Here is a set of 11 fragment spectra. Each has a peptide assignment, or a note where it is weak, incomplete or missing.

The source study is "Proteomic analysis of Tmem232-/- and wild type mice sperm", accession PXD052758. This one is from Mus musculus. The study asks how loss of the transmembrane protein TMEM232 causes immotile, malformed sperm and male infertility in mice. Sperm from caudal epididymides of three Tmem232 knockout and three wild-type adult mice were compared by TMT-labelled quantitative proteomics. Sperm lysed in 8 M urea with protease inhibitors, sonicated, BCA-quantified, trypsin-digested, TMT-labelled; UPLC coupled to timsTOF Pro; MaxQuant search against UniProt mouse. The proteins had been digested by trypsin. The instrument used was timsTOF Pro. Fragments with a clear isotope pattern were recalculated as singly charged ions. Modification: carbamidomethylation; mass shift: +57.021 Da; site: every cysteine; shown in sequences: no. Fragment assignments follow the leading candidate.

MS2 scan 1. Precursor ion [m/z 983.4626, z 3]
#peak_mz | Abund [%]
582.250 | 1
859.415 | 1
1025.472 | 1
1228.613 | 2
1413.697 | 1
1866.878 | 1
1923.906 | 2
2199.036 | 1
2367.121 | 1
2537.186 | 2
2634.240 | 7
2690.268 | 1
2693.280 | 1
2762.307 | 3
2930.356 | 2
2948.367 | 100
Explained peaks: b7 at 582.25 | y9 at 859.42 | b12 at 1025.47 | y13 at 1228.61 | y15 at 1413.70 | y20 at 1866.88 | y21 at 1923.91 | y24 at 2199.04 | y26 at 2367.12 | y28 at 2537.19 | y29 at 2634.24 | y31 at 2762.31 | precursor at 2948.37
Candidate: GEAGPP[+15.9949]GPAGFAGPP[+15.9949]GADGQP[+15.9949]GAKGEPGDTGVK (speculative, 35%) or something unlisted (fair, 65%)

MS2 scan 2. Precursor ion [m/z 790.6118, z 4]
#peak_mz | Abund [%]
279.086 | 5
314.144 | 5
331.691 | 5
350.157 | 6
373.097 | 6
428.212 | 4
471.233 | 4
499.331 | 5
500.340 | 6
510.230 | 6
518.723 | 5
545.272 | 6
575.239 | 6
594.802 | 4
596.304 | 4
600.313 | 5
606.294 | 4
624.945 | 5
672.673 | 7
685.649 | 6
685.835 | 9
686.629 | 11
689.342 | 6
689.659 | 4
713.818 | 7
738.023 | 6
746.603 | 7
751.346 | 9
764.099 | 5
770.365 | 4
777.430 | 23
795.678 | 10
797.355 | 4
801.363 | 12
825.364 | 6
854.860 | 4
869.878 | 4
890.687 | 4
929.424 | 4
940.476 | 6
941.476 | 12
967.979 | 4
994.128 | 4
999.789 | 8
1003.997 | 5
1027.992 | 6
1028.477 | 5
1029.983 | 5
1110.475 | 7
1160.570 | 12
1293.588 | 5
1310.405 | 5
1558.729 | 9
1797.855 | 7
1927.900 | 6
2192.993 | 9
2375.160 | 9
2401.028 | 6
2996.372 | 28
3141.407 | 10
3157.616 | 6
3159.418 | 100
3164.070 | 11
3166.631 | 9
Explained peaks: int NAEL at 428.21 | y4 at 499.33 | int EHKN[+0.9840] at 510.23 | b5 at 575.24 | int PNAELA at 596.30 | y16^3 at 685.65 | y6 at 777.43 | b14-18^2 at 869.88 | y7 at 940.48 | y16^2 at 1027.99 | b18^2 at 1110.48 | y9 at 1160.57 | y14 at 1797.86 | y18 at 2401.03 | y24 at 2996.37 | precursor at 3159.42
Candidate: YPNAELAWCQEEHKN[+0.9840]QGYYDYVKPR (tentative, 50%) or YPNAELAWCQEEHKNQ[+0.9840]GYYDYVKPR (speculative, 20%) or YPNAELAWCQ[+0.9840]EEHKNQGYYDYVKPR (speculative, 10%) or something unlisted (speculative, 20%)
These differ only in where the modification sits.

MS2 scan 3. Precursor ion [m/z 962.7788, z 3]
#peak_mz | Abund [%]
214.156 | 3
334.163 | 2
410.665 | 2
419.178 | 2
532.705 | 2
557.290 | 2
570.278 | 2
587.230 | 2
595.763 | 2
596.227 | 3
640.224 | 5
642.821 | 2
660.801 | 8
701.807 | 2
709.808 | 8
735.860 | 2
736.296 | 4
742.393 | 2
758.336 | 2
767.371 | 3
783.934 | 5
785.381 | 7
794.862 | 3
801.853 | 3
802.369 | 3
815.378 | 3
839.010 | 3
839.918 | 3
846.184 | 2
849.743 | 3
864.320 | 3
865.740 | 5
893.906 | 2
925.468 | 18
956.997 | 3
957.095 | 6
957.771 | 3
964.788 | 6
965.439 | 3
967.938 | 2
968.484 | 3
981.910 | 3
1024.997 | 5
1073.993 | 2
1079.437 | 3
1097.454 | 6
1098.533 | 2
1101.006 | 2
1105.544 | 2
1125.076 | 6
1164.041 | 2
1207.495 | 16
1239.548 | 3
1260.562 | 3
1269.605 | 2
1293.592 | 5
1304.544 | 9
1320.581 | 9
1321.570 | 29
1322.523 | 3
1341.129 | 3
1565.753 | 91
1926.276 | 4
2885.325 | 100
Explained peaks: b8-18^2 at 410.67 | y5 at 557.29 | b11-17^2 at 596.23 | b6 at 640.22 | y14^2 at 642.82 | b13^2 at 709.81 | b14^2 at 758.34 | b15^2 at 801.85 | y18^2 at 839.92 | y9 at 925.47 | precursor-17^3 at 957.10 | y21^2 at 1025.00 | b12-17 at 1304.54 | b12 at 1321.57 | y17 at 1565.75
Candidate: SNHADN[+0.9840]PTNQQLPPSSGGSAPSPSPSPTR (speculative, 30%) or SN[+0.9840]HADNPTNQQLPPSSGGSAPSPSPSPTR (speculative, 25%) or SNHADNPTNQQ[+0.9840]LPPSSGGSAPSPSPSPTR (speculative, 15%) or SNHADNPTNQQLPPSSGGSAPSPSPSPTR via the M+1 peak (speculative, 5%) or something unlisted (speculative, 25%)

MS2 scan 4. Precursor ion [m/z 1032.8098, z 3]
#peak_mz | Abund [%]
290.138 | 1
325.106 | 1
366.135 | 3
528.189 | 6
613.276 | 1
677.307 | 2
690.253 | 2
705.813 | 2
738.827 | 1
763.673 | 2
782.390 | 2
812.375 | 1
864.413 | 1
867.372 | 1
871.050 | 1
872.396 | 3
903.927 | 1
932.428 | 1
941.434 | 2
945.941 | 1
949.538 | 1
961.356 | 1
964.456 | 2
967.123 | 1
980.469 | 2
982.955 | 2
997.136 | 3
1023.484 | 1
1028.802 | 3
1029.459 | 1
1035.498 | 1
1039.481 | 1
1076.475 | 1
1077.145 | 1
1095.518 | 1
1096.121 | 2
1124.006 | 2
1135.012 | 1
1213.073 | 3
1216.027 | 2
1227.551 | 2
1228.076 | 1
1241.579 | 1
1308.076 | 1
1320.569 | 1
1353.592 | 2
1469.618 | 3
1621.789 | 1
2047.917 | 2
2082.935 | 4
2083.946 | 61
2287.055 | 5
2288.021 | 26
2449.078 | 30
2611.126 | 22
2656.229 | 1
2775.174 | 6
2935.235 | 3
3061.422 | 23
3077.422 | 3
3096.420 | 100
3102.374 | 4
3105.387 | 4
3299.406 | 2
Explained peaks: nothing assigned
Candidate: unidentified

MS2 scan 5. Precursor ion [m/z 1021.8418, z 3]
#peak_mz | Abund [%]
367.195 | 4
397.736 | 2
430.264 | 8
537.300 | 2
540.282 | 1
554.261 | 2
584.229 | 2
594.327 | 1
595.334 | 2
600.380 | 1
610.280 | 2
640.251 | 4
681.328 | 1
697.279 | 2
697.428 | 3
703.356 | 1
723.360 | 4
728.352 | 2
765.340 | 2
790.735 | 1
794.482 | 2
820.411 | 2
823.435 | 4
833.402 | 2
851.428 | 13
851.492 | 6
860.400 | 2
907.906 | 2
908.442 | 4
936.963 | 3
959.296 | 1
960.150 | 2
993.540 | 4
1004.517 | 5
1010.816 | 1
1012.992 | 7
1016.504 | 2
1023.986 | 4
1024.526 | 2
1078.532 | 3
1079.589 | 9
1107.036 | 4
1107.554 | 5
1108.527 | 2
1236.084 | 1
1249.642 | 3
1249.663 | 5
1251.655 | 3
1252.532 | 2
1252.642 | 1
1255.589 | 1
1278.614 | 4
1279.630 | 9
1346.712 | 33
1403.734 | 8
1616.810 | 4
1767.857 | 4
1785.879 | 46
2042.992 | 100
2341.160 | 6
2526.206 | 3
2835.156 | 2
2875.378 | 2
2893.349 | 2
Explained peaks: int P[+15.9949]GPV at 367.20 | y8^2 at 397.74 | y4 at 430.26 | b6 at 537.30 | b7 at 594.33 | y6 at 600.38 | y7 at 697.43 | b8 at 723.36 | y8 at 794.48 | b9-18 at 833.40 | b9 at 851.43 | y9 at 851.49 | b10 at 908.44 | y20^2 at 936.96 | b11-17 at 1004.52 | y22-18^2 at 1012.99 | y23^2 at 1078.53 | y11 at 1079.59 | y24^2 at 1107.04 | y13 at 1249.66 | y27-17^2 at 1255.59 | b14 at 1278.61 | y14 at 1346.71 | y15 at 1403.73 | y19-18 at 1767.86 | y19 at 1785.88 | y22 at 2042.99 | y25 at 2341.16 | y31-18 at 2875.38 | y31 at 2893.35
Candidate: GIP[+15.9949]GPVGEQGLP[+15.9949]GSP[+15.9949]GPDGPP[+15.9949]GPMGPPGLP[+15.9949]GLK (tentative, 60%) or something unlisted (tentative, 40%)

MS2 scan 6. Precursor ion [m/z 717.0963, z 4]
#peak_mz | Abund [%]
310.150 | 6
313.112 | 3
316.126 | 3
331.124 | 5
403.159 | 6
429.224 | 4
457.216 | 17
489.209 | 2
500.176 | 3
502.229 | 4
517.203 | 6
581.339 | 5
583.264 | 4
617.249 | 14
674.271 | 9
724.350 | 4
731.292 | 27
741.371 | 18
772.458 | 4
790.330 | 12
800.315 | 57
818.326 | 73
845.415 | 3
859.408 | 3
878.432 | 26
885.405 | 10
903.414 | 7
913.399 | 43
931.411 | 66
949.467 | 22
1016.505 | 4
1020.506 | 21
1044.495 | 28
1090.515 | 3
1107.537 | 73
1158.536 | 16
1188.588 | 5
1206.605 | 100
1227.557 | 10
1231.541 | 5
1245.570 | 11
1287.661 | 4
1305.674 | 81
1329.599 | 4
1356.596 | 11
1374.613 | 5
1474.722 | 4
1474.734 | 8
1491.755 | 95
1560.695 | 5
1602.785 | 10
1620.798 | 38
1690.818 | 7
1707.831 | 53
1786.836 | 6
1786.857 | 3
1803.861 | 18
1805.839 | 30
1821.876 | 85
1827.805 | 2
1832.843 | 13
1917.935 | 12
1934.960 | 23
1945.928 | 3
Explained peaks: nothing assigned
Candidate: no peptide assigned

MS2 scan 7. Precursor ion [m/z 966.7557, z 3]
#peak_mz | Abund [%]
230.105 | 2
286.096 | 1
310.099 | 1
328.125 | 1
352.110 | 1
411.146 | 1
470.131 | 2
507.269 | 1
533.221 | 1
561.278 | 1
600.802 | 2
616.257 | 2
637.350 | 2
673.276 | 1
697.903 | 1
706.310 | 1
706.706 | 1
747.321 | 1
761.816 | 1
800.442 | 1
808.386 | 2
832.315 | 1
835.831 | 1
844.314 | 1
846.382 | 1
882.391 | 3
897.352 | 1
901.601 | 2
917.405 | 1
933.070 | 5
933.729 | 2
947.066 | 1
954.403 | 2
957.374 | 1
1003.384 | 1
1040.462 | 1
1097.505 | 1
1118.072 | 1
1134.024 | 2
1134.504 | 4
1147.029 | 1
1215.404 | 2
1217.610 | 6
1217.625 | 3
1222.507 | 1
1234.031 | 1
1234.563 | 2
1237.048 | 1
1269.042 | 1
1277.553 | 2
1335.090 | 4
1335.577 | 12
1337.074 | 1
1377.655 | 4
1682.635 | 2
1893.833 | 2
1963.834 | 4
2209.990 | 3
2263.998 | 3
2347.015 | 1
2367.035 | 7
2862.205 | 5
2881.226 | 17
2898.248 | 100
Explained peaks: b5 at 533.22 | y10-17^2 at 600.80 | b6-18 at 616.26 | b7-18 at 673.28 | b9-18 at 917.41 | y24^3 at 933.07 | y10 at 1217.63 | y21^2 at 1234.03 | y22-17^2 at 1269.04 | y22^2 at 1277.55 | y23^2 at 1335.09 | y11 at 1377.66 | y16 at 1963.83 | precursor at 2898.25
Candidate: TQDSTTGMLAEGCFCPENQLLFNSR with a sodium ion in place of a proton (+21.982 Da); the site is not settled (tentative, 40%) or something unlisted (tentative, 60%)

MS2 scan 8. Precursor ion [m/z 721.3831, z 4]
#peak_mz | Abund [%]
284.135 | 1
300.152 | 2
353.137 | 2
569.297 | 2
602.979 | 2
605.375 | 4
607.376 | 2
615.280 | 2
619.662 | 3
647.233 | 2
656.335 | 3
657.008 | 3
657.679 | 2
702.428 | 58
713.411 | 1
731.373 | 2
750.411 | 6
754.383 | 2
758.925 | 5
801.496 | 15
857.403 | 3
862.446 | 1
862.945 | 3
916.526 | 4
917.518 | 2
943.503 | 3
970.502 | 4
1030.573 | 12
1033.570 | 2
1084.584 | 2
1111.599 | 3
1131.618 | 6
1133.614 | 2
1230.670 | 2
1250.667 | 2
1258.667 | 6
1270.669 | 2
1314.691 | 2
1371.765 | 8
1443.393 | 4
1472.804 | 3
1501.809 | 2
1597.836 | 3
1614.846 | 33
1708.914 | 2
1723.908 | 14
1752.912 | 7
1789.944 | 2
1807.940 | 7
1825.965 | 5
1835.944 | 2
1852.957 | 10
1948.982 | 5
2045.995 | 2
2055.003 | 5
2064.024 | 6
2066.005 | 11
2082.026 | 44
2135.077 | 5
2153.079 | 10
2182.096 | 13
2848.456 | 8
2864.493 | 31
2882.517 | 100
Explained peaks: nothing assigned
Candidate: no peptide assigned

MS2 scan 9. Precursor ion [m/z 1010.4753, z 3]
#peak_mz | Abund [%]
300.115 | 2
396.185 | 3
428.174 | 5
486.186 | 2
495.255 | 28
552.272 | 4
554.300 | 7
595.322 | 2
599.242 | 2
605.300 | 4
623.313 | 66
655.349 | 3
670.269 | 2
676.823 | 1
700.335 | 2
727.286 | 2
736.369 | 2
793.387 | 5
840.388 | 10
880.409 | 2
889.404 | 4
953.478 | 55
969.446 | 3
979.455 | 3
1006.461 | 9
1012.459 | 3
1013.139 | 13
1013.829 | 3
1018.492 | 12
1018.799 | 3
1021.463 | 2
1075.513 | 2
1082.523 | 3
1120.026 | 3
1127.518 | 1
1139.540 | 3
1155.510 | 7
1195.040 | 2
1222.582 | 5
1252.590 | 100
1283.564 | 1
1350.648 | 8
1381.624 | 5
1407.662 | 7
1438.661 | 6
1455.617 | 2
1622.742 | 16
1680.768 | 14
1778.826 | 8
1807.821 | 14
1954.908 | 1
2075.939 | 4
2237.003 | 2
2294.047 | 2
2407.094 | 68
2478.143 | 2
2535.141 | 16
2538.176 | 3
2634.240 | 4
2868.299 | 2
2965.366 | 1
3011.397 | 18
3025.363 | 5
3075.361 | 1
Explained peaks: b5 at 396.19 | int EP[+15.9949]GQ at 428.17 | b6 at 495.26 | b7 at 552.27 | y6 at 554.30 | a8 at 595.32 | b8-18 at 605.30 | b8 at 623.31 | y7 at 655.35 | b9 at 736.37 | b10 at 793.39 | y18^2 at 840.39 | y10 at 953.48 | y20-17^2 at 969.45 | y21^2 at 1006.46 | b12 at 1018.49 | b13 at 1075.51 | y11 at 1082.52 | y12 at 1139.54 | y25-18^2 at 1195.04 | b14 at 1222.58 | y13 at 1252.59 | b15 at 1350.65 | y14 at 1381.62 | b16 at 1407.66 | y15 at 1438.66 | y17 at 1622.74 | y19 at 1807.82 | y20 at 1954.91 | y23 at 2237.00 | y24 at 2294.05 | y25 at 2407.09 | y26 at 2478.14 | y27 at 2535.14 | y28 at 2634.24
Candidate: GPP[+15.9949]GAVGAP[+15.9949]GPQGFQGP[+15.9949]AGEP[+15.9949]GEP[+15.9949]GQTGPAGPR (fair, 65%) or something unlisted (speculative, 35%)

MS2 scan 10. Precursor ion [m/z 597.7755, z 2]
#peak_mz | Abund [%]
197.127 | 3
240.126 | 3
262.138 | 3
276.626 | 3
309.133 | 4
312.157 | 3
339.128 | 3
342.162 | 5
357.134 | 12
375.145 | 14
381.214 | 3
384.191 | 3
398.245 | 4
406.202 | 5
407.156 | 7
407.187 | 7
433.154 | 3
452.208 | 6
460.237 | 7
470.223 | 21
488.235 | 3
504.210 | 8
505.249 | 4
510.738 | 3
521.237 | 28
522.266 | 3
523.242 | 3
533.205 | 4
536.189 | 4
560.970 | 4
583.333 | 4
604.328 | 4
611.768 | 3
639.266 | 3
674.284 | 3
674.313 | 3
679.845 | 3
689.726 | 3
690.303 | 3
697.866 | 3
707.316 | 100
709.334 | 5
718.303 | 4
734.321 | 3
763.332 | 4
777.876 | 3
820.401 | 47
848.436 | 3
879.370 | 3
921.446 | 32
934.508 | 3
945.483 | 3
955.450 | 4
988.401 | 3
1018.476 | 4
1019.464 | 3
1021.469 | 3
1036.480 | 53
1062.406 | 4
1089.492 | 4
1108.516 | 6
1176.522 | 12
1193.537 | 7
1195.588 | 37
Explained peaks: a5 at 460.24 | b5-18 at 470.22 | b5 at 488.24 | y4-17 at 504.21 | y4 at 521.24 | b6 at 674.31 | y5 at 707.32 | y6 at 820.40 | y7 at 921.45 | y8 at 1036.48 | y9-18 at 1089.49
Candidate: SADTLWNMQ[+0.9840]K (good, 90%)

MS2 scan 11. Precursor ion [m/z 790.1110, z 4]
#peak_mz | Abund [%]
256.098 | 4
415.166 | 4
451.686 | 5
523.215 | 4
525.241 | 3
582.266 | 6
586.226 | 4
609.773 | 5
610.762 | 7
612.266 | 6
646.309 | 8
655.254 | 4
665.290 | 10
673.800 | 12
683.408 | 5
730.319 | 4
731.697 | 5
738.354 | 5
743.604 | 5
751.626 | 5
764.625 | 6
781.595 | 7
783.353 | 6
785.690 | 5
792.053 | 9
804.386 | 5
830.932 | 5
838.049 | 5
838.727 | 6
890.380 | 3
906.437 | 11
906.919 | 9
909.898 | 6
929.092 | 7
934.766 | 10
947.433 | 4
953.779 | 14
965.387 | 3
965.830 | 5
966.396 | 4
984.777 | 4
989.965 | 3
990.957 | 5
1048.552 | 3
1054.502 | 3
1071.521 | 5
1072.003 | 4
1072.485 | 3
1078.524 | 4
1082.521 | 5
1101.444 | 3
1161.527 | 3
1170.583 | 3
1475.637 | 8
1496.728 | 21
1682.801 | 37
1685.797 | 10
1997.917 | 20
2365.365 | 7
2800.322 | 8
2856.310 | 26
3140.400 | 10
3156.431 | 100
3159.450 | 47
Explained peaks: nothing assigned
Candidate: not identified